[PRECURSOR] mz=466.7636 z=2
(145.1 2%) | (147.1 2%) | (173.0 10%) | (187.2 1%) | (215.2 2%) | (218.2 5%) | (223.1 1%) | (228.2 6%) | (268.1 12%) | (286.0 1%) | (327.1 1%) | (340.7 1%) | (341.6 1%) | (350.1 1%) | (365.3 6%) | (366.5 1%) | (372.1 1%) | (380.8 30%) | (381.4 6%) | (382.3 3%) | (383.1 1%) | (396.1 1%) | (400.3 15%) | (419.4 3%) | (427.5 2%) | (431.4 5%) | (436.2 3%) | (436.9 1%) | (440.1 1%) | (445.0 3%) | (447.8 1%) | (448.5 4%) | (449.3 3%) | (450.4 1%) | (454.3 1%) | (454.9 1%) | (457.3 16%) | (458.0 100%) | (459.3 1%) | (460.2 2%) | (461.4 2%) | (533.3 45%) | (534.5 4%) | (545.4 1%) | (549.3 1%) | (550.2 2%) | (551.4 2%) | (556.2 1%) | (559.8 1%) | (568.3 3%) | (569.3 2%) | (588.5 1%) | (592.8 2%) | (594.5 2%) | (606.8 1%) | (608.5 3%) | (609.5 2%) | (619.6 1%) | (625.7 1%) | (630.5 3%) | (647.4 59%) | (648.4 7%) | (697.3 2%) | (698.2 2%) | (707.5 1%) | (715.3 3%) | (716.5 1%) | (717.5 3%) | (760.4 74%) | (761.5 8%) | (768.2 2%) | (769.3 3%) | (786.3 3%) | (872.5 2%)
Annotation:
y1+ 147.1
y2+ 218.2
y3+ 365.3
y4+ 436.2
y5+ 533.3
y6+ 647.4
y7+ 760.4
y7++ 380.8
y8++ 431.4
b2+ 173.0
b4+ 400.3
b6+ 568.3
b7+ 715.3
b8+ 786.3
b3-H2O+ 268.1
b6-H2O+ 550.2
b8-NH3+ 769.3
precursor-H2O++ 458.0
y3+ isotope 366.5
y5+ isotope 534.5
y6+ isotope 648.4
y7+ isotope 761.5
Candidates, best first:
- ATINPAFAK - 0.99
Modified residues: none; Share of listed intensity explained: 78%; Backbone bonds with an ion: 8 of 8; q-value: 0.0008; Observed mass: 931.513 Da

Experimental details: Species listed for the study: Bathymodiolus thermophilus and Bathymodiolus azoricus. Protease for the digest: trypsin. Fragment tolerance: 0.5 m/z.